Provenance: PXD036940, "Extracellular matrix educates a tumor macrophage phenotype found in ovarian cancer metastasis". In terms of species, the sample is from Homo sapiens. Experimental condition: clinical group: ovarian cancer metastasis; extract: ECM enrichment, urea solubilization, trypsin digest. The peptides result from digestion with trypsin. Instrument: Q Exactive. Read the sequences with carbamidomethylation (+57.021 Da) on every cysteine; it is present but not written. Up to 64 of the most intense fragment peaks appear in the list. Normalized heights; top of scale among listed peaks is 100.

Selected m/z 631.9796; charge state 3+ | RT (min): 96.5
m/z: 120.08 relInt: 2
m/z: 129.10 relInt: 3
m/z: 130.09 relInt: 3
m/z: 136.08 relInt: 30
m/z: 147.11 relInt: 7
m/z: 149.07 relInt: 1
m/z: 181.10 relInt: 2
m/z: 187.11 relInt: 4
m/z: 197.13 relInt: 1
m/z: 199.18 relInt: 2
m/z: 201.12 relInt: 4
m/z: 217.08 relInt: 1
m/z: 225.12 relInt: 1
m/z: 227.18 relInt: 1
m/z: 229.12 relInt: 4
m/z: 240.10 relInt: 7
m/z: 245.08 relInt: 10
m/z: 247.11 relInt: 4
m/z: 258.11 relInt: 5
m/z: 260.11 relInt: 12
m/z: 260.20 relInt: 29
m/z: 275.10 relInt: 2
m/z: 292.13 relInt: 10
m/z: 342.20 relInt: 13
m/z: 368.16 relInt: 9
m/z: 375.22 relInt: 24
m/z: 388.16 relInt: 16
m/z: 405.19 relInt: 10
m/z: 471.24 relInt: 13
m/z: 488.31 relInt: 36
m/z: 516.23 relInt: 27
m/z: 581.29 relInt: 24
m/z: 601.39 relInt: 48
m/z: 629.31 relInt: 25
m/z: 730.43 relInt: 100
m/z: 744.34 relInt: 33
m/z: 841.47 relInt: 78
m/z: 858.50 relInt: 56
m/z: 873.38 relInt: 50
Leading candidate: MQQQLDEYQELLDIK (high, 99%)
Modifications: none
Chemical formula: C82H132N20O29S
Theoretical neutral mass: 1892.9190 Da
Matched intensity: 91%
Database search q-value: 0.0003
Protein match: Prelamin-A/C (LMNA, P02545)
Residues: 352-366
Species: Homo sapiens
Measured neutral mass: 1892.917 Da
Order not shown by the fragments: M1-Q2
Ion assignments: [(129.10, "y1-18"), (130.09, "y1-17"), (136.08, "imm(Y)"), (147.11, "y1"), (199.18, "internal LL-28"), (201.12, "internal LD-28"), (217.08, "internal DE-28"), (227.18, "internal LL"), (229.12, "internal LD"), (240.10, "internal QE-18"), (245.08, "internal DE"), (258.11, "internal QE"), (260.11, "b2"), (260.20, "y2"), (292.13, "internal YQ"), (342.20, "internal LLD"), (375.22, "y3"), (388.16, "b3"), (471.24, "internal ELLD"), (488.31, "y4"), (516.23, "b4"), (601.39, "y5"), (629.31, "b5"), (730.43, "y6"), (744.34, "b6"), (841.47, "y7-17"), (858.50, "y7"), (873.38, "b7")]